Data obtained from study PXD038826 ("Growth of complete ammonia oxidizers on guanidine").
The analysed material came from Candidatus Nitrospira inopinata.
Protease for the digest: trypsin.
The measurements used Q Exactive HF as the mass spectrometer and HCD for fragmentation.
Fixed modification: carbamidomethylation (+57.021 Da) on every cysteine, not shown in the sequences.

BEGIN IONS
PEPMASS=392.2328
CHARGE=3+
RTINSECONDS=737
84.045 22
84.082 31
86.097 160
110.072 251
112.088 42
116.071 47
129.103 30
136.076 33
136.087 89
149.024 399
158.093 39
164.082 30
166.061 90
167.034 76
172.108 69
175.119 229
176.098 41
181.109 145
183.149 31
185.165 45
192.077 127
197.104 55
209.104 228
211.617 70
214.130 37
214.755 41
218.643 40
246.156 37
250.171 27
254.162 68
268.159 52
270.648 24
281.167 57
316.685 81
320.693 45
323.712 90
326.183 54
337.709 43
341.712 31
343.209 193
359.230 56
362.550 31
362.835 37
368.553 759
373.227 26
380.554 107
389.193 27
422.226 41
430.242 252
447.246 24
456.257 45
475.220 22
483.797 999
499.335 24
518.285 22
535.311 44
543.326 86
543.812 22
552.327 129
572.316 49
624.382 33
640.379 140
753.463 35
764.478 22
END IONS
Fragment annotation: 175.119 y1 +R; 246.156 y2 +A; 343.209 y3 +P; 172.108 y3++; 430.242 y4 +S; 543.326 y5 +L; 640.379 y6 +P; 320.693 y6++; 753.463 y7 +I; 483.797 y9++ +GR; 552.327 y10++ +H; 368.553 y10+++; 209.104 b2 +AH; 422.226 b4 +GR; 211.617 b4++; 535.311 b5 +I; 268.159 b5++; 316.685 b6++ +P; 373.227 b7++ +L; 158.093 y1-NH3; 326.183 y3-NH3; 543.812 y10-NH3++; 518.285 b5-NH3; 181.109 a2; 214.130 GR internal; 86.097 L/I immonium; 110.072 H immonium; 112.088 R-NH3 immonium
Plausible peptides:
1) AHGRIPLSPAR - 0.99
PTMs: none
Calculated monoisotopic mass: 1173.6731 Da
Matched intensity: 68%
Backbone bonds with an ion: 9 of 10
Species: Candidatus Nitrospira